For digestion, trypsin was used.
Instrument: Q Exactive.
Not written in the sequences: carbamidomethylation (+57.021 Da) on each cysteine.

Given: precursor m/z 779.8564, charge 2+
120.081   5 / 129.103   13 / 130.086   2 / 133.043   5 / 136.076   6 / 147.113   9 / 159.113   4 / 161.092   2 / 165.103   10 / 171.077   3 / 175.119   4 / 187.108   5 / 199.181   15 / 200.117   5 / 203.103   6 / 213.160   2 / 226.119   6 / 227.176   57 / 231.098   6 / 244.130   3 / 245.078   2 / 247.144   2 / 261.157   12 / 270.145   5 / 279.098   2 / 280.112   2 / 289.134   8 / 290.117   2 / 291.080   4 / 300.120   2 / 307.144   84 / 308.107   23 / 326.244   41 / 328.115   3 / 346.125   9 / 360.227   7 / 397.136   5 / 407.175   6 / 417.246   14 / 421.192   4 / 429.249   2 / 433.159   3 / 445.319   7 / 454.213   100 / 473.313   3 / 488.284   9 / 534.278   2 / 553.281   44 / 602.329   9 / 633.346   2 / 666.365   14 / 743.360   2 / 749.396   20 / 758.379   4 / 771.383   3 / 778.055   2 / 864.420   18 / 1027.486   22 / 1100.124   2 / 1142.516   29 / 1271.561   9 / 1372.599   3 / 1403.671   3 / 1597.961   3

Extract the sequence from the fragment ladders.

The 2+ precursor ion, m/z 779.8564, has neutral mass 1557.698 Da.

The y-ion series, read from the C-terminus, with a start of 19.018 (water plus a proton):
y1 147.113: +128.095 = K
y2 261.157: +114.044 = N
y3 360.227: +99.070 = V
y4 417.246: +57.019 = G
y5 488.284: +71.038 = A
y6 602.329: +114.045 = N
y7 749.396: +147.067 = F
y8 864.420: +115.024 = D
y9 1027.486: +163.066 = Y
y10 1142.516: +115.030 = D
y11 1271.561: +129.045 = E
y12 1372.599: +101.038 = T
End of the y ladder to MH+: 186.11 = a gap that fits S + V (order open)

These steps get as far as <186.11>TEDYDFNAGVNK, leaving the gaps open.

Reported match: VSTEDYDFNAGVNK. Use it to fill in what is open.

VS accounts for the 186.11 gap (calc. 186.100).
Whole peptide: calculated 1557.695 Da, measured 1557.698.

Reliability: 99%
Annotated peaks: [(120.081, "imm F"), (129.103, "y1-H2O+"), (130.086, "y1-NH3+"), (136.076, "imm Y"), (147.113, "y1+"), (159.113, "a2+"), (187.108, "b2+"), (244.130, "y2-NH3+"), (261.157, "y2+"), (270.145, "b3-H2O+"), (328.115, "int(TED-H2O)"), (346.125, "int(TED)"), (360.227, "y3+"), (417.246, "y4+"), (433.159, "int(STED)"), (488.284, "y5+"), (602.329, "y6+"), (749.396, "y7+"), (864.420, "y8+"), (1027.486, "y9+"), (1142.516, "y10+"), (1271.561, "y11+"), (1372.599, "y12+")]